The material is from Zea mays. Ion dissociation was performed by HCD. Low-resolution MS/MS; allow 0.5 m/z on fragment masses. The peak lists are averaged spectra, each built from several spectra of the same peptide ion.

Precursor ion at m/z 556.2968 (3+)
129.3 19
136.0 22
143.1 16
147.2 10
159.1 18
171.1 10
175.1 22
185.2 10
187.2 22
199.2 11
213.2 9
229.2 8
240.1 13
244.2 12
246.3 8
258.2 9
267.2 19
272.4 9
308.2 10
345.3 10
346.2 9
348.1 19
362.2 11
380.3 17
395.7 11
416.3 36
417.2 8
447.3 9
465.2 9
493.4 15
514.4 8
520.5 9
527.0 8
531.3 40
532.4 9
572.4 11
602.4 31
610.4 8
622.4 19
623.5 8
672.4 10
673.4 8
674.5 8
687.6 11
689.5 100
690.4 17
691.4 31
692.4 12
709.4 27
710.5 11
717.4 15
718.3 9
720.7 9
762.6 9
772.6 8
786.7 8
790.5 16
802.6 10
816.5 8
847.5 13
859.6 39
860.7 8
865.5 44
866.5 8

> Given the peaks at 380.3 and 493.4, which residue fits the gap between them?
The distance between the peaks is 113.1, which fits the residue mass of leucine or isoleucine (L/I), 113.1.

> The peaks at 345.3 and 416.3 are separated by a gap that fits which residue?
Observed 71.0, residue mass 71.0, matched to alanine (A).

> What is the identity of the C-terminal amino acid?
Arginine, i.e. R.

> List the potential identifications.
HELLESVGISADAVAR (confidence 0.99)

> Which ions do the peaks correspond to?
175.1: y1 | 246.3: y2 | 345.3: y3 | 416.3: y4 | 531.3: y5 | 602.4: y6 | 689.5: y7 | 802.6: y8 | 859.6: y9 | 267.2: b2 | 380.3: b3 | 493.4: b4 | 622.4: b5 | 709.4: b6 | 865.5: b8 | 229.2: y2-NH3 | 672.4: y7-NH3 | 362.2: b3-H2O | 691.4: b6-H2O | 790.5: b7-H2O | 847.5: b8-H2O | 417.2: y4 iso1 | 532.4: y5 iso1 | 623.5: b5 iso1 | 690.4: y7 iso1 | 692.4: b6-H2O iso1 | 710.5: b6 iso1 | 860.7: y9 iso1 | 866.5: b8 iso1

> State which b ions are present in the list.
b2, b3, b4, b5, b6 and b8.

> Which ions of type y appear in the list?
y1, y2, y3, y4, y5, y6, y7, y8 and y9.